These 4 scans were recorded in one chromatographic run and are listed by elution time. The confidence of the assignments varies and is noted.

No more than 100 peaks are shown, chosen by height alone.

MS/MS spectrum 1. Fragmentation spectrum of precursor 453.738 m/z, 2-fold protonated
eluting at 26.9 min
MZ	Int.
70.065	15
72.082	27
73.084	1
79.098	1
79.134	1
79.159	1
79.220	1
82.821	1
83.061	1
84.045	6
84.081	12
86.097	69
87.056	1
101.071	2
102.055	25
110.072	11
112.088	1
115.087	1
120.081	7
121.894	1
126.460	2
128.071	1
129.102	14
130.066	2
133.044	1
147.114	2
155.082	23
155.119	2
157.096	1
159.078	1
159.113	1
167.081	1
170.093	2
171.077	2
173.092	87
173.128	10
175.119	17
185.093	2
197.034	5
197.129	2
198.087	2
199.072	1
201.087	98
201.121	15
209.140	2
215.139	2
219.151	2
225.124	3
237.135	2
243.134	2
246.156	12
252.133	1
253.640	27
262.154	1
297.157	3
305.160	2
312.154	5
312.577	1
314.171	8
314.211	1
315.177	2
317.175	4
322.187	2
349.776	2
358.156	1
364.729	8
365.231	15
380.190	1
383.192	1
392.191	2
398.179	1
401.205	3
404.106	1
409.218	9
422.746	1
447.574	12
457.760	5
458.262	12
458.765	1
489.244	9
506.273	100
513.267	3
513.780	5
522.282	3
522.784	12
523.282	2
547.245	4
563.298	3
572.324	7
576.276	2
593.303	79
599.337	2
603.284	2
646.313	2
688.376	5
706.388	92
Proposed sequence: AELSPSFR
Match probability: 0.99
Alternative assignments: none
Formula: C40H63N11O13 | Share of listed intensity explained: 71% | Taxon: Sordaria macrospora | Specificity: one end was not made by the enzyme | Order not shown by the fragments: A1-E2
Ion assignments: 175.119: y1+ +R, 322.187: y2+ +F, 409.218: y3+ +S, 506.273: y4+ +P, 253.640: y4++, 593.303: y5+ +S, 297.157: y5++, 706.388: y6+ +L, 201.087: b2+ +AE, 314.171: b3+ +L, 401.205: b4+ +S, 305.160: y2-NH3+, 392.191: y3-NH3+, 489.244: y4-NH3+, 576.276: y5-NH3+, 688.376: y6-H2O+, 383.192: b4-H2O+, 173.092: a2+, 157.096: int SP-CO, 167.081: int SP-H2O, 185.093: int SP, 215.139: int EL-CO, 225.124: int EL-H2O, 243.134: int EL, 70.065: imm(P), 84.045: imm(E-H2O), 86.097: imm(L/I), 102.055: imm(E), 112.088: imm(R-NH3), 120.081: imm(F), 315.177: b3+ M+1

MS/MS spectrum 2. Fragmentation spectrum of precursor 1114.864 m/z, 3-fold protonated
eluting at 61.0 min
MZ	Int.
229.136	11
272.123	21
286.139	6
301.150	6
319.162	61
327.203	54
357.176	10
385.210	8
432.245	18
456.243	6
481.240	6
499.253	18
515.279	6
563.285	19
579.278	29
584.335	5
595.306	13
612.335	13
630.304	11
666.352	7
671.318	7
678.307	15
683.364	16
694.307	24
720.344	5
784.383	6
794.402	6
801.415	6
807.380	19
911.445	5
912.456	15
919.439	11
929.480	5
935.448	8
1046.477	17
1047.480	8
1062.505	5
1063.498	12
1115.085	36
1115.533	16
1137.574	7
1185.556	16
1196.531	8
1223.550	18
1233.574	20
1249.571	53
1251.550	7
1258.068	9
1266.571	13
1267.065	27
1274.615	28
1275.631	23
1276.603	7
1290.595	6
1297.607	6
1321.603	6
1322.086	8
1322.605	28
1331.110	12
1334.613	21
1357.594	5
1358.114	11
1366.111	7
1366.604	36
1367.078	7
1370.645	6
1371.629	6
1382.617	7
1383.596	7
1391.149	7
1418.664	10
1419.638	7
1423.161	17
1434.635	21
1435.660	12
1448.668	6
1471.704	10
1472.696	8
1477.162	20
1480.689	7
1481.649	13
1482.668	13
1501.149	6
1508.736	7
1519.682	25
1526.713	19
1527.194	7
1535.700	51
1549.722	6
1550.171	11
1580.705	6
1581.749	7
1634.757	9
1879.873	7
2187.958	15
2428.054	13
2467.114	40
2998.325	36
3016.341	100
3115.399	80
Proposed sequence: NIVGDLAQSGSIGHNNMVTGQGEQQLDM[+15.9949]IN[+0.9840]GK
Match probability: 0.90
Alternative assignments: none
Formula: C136H224N42O52S2 | Share of listed intensity explained: 57% | Taxon: Sordaria macrospora | Order not shown by the fragments: N1-I2, G4-D5, S9-I12, G13-N15, N16-M17, G20-Q21, G22-E23, N30-K32
Ion assignments: 319.162: y3+ +N[+0.9840]GK, 432.245: y4+ +I, 579.278: y5+ +M[+15.9949], 694.307: y6+ +D, 807.380: y7+ +L, 935.448: y8+ +Q, 1063.498: y9+ +Q, 1249.571: y11+ +GE, 1434.635: y13+ +GQ, 1535.700: y14+ +T, 1634.757: y15+ +V, 1879.873: y17+ +NM, 2187.958: y20+ +GHN, 1266.571: y24++, 1366.111: y26++ +AQ, 3016.341: y29+ +GDL, 3115.399: y30+ +V, 327.203: b3+ +NIV, 499.253: b5+ +GD, 612.335: b6+ +L, 683.364: b7+ +A, 301.150: y3-H2O+, 515.279: y5-CH4SO+, 630.304: y6-CH4SO+, 1046.477: y9-NH3+, 1370.645: y13-CH4SO+, 1471.704: y14-CH4SO+, 1185.556: y22-H2O++, 2428.054: y23-NH3+, 1258.068: y24-NH3++, 1321.603: y25-H2O++, 1322.086: y25-NH3++, 1357.594: y26-NH3++, 2998.325: y29-H2O+, 1549.722: y30-NH3++, 481.240: b5-H2O+, 595.306: b6-NH3+, 666.352: b7-NH3+, 794.402: b8-NH3+, 1137.574: b12-H2O+, 584.335: a6+, 272.123: int VGD, 286.139: int GDL, 357.176: int QLD, 1047.480: y9-NH3+ M+1, 1267.065: y24++ M+1, 1472.696: y14-CH4SO+ M+1

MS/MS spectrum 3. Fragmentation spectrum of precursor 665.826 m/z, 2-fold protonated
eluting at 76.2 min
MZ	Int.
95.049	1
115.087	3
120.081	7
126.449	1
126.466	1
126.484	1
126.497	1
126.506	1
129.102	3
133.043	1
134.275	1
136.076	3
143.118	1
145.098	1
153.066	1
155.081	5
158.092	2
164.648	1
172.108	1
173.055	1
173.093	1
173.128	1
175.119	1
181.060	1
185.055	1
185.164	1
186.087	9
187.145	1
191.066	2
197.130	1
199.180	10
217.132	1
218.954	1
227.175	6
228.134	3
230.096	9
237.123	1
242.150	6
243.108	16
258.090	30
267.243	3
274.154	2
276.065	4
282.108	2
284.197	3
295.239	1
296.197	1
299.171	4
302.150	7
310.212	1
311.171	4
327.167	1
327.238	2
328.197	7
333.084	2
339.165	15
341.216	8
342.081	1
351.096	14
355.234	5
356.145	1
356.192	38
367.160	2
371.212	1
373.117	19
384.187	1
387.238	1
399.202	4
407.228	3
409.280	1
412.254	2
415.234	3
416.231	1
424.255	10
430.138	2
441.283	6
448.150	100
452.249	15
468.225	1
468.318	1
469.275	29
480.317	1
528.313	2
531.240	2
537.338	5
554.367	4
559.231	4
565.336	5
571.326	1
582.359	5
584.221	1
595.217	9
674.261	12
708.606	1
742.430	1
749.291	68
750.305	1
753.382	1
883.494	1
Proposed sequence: IINAGIPGFPC[+57.0215]DG
Match probability: 0.99
Alternative assignments: none
Formula: C59H91N15O18S | Share of listed intensity explained: 81% | Taxon: Sordaria macrospora | Specificity: one end was not made by the enzyme | Order not shown by the fragments: P7-G8, D12-G13
Ion assignments: 191.066: y2+ +DG, 351.096: y3+ +C[+57.0215], 448.150: y4+ +P, 595.217: y5+ +F, 749.291: y7+ +PG, 227.175: b2+ +II, 341.216: b3+ +N, 412.254: b4+ +A, 469.275: b5+ +G, 582.359: b6+ +I, 883.494: b9+ +PGF, 173.055: y2-H2O+, 333.084: y3-H2O+, 430.138: y4-H2O+, 452.249: b5-NH3+, 565.336: b6-NH3+, 199.180: a2+, 441.283: a5+, 554.367: a6+, 155.081: int PG, 158.092: int NA-CO, 186.087: int NA, 228.134: int IN, 230.096: int PC[+57.0215]-CO, 242.150: int AGI, 243.108: int NAG, 258.090: int PC[+57.0215], 276.065: int C[+57.0215]D, 299.171: int INA, 302.150: int PGF, 356.192: int INAG, 373.117: int PC[+57.0215]D, 399.202: int PGFP, 415.234: int IPGF, 559.231: int PGFPC[+57.0215], 674.261: int PGFPC[+57.0215]D, 120.081: imm(F), 133.043: imm(C(cam))

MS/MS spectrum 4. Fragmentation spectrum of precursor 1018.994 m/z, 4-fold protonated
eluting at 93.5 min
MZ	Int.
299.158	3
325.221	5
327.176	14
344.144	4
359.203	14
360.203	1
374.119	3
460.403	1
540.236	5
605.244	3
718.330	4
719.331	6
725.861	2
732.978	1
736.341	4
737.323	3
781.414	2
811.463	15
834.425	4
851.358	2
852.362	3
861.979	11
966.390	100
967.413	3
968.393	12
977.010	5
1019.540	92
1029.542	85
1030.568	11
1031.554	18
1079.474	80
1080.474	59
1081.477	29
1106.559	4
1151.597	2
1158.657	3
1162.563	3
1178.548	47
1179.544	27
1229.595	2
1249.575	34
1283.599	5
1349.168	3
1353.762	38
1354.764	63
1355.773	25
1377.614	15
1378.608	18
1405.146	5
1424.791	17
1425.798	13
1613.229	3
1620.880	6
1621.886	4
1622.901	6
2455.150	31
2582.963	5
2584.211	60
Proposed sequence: RTS[+79.9663]PTIDDIVAQIEDEEEDDTPVAPVKPVFNNVPSR
Match probability: 0.80
Alternative assignments: RT[+79.9663]SPTIDDIVAQIEDEEEDDTPVAPVKPVFNNVPSR (0.10)
The doubt is over which residue is modified.
Taxon: Sordaria macrospora
Ion assignments, taking the likeliest candidate: 359.203: y3+ +PSR, 1029.542: y9+, 1353.762: y12+ +PVK, 1424.791: y13+ +A, 736.341: b6+, 851.358: b7+ +D, 966.390: b8+ +D, 1079.474: b9+ +I, 540.236: b9++, 1178.548: b10+ +V, 1249.575: b11+ +A, 1377.614: b12+ +Q, 1283.599: y23-NH3++, 327.176: b3-H3PO4+, 605.244: b5-H2O+, 718.330: b6-H2O+, 1151.597: b11-H3PO4+, 325.221: int PVK, 344.144: int IDD, 374.119: int EDE, 360.203: y3+ M+1, 1080.474: b9+ M+1, 1081.477: b9+ M+2, 1179.544: b10+ M+1, 1378.608: b12+ M+1, 1425.798: y13+ M+1

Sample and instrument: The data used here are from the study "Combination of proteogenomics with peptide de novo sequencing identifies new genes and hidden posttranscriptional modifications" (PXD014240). This sample is of Sordaria macrospora origin. Conditions of this sample: strain: R19027 (wild type); genotype: wild type; genome: PRJNA391581; material: mycelium; time: 7 days; medium: BMM liquid medium; method: trypsin digestion, pH 8. enzyme=trypsin.